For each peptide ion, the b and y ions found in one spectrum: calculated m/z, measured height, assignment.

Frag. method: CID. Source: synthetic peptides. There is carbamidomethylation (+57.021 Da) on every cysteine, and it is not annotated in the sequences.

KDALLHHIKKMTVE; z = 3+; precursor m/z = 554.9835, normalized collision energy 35
247.129=0.01 y2
408.230=0.04 b7²⁺
424.749=0.02 y7²⁺
464.772=0.04 b8²⁺
479.217=0.01 y4
493.279=0.16 y8²⁺
528.819=0.03 b9²⁺
541.334=0.02 b5
561.808=0.05 y9²⁺
607.312=0.02 y5
674.892=0.03 y11²⁺
678.393=0.06 b6
708.911=0.03 b12²⁺
710.411=0.10 y12²⁺
735.407=0.06 y6
758.445=0.98 b13²⁺
767.924=1.00 y13²⁺
848.491=0.04 y7

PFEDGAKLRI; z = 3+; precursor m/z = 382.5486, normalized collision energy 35
245.128=0.09 b2
265.195=0.04 y4²⁺
288.203=0.03 y2
300.713=0.02 y5²⁺
329.224=0.72 y6²⁺
373.179=0.03 b7²⁺
374.171=0.05 b3
386.737=0.07 y7²⁺
401.287=0.13 y3
451.259=0.40 y8²⁺
489.198=0.19 b4
507.772=0.19 b9²⁺
524.793=1.00 y9²⁺
529.382=0.04 y4
600.419=0.01 y5
617.257=0.01 b6
657.441=0.02 y6
772.468=0.02 y7

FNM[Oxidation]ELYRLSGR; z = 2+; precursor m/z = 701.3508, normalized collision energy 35
232.140=0.06 y2
262.119=0.19 b2
319.172=0.25 y3
376.214=0.12 y6²⁺
409.154=0.12 b3
432.257=1.00 y4
485.726=0.06 b7²⁺
497.277=0.31 y8²⁺
538.197=0.19 b4
542.268=0.12 b8²⁺
570.795=0.38 y9²⁺
585.784=0.06 b9²⁺
588.358=0.31 y5
614.295=0.62 b10²⁺
627.817=0.44 y10²⁺
651.281=0.50 b5
751.421=0.12 y6
814.344=0.06 b6
864.505=0.31 y7
970.445=0.25 b7
993.548=0.06 y8
1083.529=0.12 b8
1140.583=0.06 y9
1170.561=0.12 b9
1227.583=0.38 b10
1254.626=0.06 y10

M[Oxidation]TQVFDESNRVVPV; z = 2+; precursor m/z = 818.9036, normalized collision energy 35
314.207=0.02 y3
476.217=0.02 b4
612.769=0.05 b10²⁺
662.304=0.19 b11²⁺
694.862=0.02 y12²⁺
711.838=0.65 b12²⁺
738.313=0.01 b6
760.364=0.05 b13²⁺
770.452=0.02 y7
1014.521=0.02 y9
1161.590=0.02 y10
1224.531=0.01 b10
1323.600=0.06 b11
1422.668=1.00 b12

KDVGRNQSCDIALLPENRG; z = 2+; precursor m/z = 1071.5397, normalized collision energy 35
346.183=0.02 y3
556.320=0.02 b5
572.279=0.07 y5
685.363=0.03 y6
798.422=0.03 b7
869.484=0.03 y8
871.934=0.01 y15²⁺
885.454=0.02 b8
898.952=0.01 b16²⁺
900.445=0.02 y16²⁺
949.979=1.00 y17²⁺
982.568=0.33 y9
1007.492=0.23 y18²⁺
1034.024=0.05 b18²⁺
1160.511=0.21 b10
1344.658=0.02 y12
1457.717=0.02 b13
1570.801=0.04 b14
1586.759=0.02 y14
1796.896=0.03 b16

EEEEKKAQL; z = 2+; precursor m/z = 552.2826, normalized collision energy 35
259.092=0.19 b2
260.160=0.06 y2
294.197=0.02 y5²⁺
331.198=0.05 y3
358.719=0.06 y6²⁺
387.187=0.01 b6²⁺
388.135=0.05 b3
422.706=0.05 b7²⁺
423.240=0.29 y7²⁺
459.293=0.22 y4
486.735=1.00 b8²⁺
487.761=0.37 y8²⁺
517.178=0.09 b4
587.388=0.40 y5
645.273=0.02 b5
716.430=0.21 y6
773.368=0.07 b6
844.405=0.08 b7
845.473=0.24 y7
972.463=0.02 b8

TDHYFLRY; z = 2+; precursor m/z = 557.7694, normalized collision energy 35
338.182=0.05 y2
354.141=0.11 b3
449.732=1.00 y6²⁺
451.266=0.06 y3
467.233=0.26 b7²⁺
507.246=0.06 y7²⁺
517.204=0.08 b4
598.335=0.27 y4
664.273=0.03 b5
761.398=0.32 y5
777.357=0.03 b6
898.457=0.04 y6

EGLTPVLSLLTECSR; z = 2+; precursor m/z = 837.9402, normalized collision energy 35
262.151=0.01 y2
300.155=0.02 b3
401.203=0.11 b4
422.182=0.07 y3
483.240=0.02 y8²⁺
498.256=0.02 b5
539.782=0.01 y9²⁺
551.224=0.20 y4
589.316=0.01 y10²⁺
597.324=0.06 b6
637.842=0.40 y11²⁺
652.272=0.40 y5
688.366=0.16 y12²⁺
710.408=0.16 b7
744.908=0.09 y13²⁺
765.356=0.31 y6
773.419=0.10 y14²⁺
797.440=0.10 b8
878.440=0.22 y7
910.524=0.09 b9
965.472=0.53 y8
1023.608=0.09 b10
1078.556=0.32 y9
1124.656=0.07 b11
1177.625=0.05 y10
1253.699=0.04 b12
1274.677=1.00 y11
1375.725=0.07 y12
1413.729=0.02 b13
1545.830=0.22 y14

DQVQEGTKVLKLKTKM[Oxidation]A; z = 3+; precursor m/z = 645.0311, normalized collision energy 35
237.090=0.03 y2
244.093=0.20 b2
297.668=0.02 y5²⁺
343.161=0.07 b3
365.185=0.02 y3
418.257=0.03 y7²⁺
443.717=0.02 b8²⁺
466.233=0.05 y4
471.220=0.03 b4
474.799=0.04 y8²⁺
493.251=0.03 b9²⁺
524.333=0.05 y9²⁺
549.793=0.03 b10²⁺
588.381=0.14 y10²⁺
594.328=0.14 y5
600.262=0.18 b5
613.841=0.10 b11²⁺
657.284=0.01 b6
667.415=0.22 y12²⁺
670.383=0.03 b12²⁺
707.412=0.13 y6
731.937=0.19 y13²⁺
734.430=0.09 b13²⁺
758.332=0.04 b7
784.954=0.02 b14²⁺
795.966=0.65 y14²⁺
835.507=0.08 y7
845.500=1.00 y15²⁺
849.001=0.21 b15²⁺
886.427=0.03 b8
948.591=0.05 y8
985.495=0.03 b9
1047.659=0.02 y9
1098.579=0.04 b10

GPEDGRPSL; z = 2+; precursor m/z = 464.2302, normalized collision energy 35
155.081=0.24 b2
219.134=0.03 y2
284.124=0.32 b3
316.187=0.46 y3
355.167=0.05 b7²⁺
387.193=0.03 y7²⁺
399.151=0.57 b4
435.719=0.41 y8²⁺
456.173=0.55 b5
472.288=0.09 y4
529.309=0.66 y5
612.274=0.43 b6
644.336=1.00 y6
709.326=0.01 b7
773.379=0.49 y7
796.358=0.04 b8

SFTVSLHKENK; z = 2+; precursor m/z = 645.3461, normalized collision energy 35
235.108=0.14 b2
261.156=0.29 y2
336.155=0.24 b3
386.703=0.05 b7²⁺
390.198=0.19 y3
428.238=0.14 y7²⁺
477.772=0.24 y8²⁺
515.272=0.10 b9²⁺
518.293=0.33 y4
522.256=0.05 b5
528.296=0.86 y9²⁺
572.293=0.48 b10²⁺
601.830=1.00 y10²⁺
655.352=0.43 y5
768.436=0.33 y6
772.399=0.29 b7
855.468=0.90 y7
900.494=0.33 b8
954.537=0.29 y8
1029.536=0.48 b9
1055.584=0.19 y9
1143.579=0.24 b10

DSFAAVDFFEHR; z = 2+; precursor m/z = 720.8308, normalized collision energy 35
312.178=0.16 y2
350.135=0.08 b3
421.172=0.14 b4
425.696=0.05 y6²⁺
441.220=0.13 y3
475.230=0.21 y7²⁺
492.209=0.27 b5
510.749=0.10 y8²⁺
546.267=0.32 y9²⁺
588.289=0.42 y4
591.277=0.23 b6
619.801=0.44 y10²⁺
633.775=0.09 b11²⁺
663.317=0.48 y11²⁺
706.304=0.43 b7
735.357=0.46 y5
850.384=1.00 y6
853.373=0.06 b8
949.453=0.84 y7
1000.441=0.04 b9
1020.490=0.54 y8
1091.527=0.18 y9
1129.484=0.07 b10
1238.595=0.03 y10
1266.543=0.08 b11

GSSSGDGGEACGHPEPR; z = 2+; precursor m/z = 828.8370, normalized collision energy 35
272.172=0.48 y2
319.125=0.02 b4
401.214=0.03 y3
462.211=0.05 y8²⁺
491.173=0.07 b6
498.267=1.00 y4
548.195=0.02 b7
583.754=0.76 y11²⁺
635.326=0.19 y5
641.267=0.19 y12²⁺
669.778=0.19 y13²⁺
692.347=0.24 y6
693.255=0.11 b15²⁺
713.294=0.12 y14²⁺
734.259=0.03 b9
756.810=0.13 y15²⁺
800.326=0.06 y16²⁺
805.296=0.06 b10
852.378=0.24 y7
923.415=0.27 y8
965.327=0.03 b11
1022.348=0.01 b12
1052.458=0.05 y9
1109.479=0.13 y10
1159.407=0.81 b13
1166.501=0.63 y11
1256.460=0.03 b14
1281.528=0.05 y12
1338.549=0.06 y13
1385.502=0.35 b15
1425.581=0.02 y14
1482.555=0.03 b16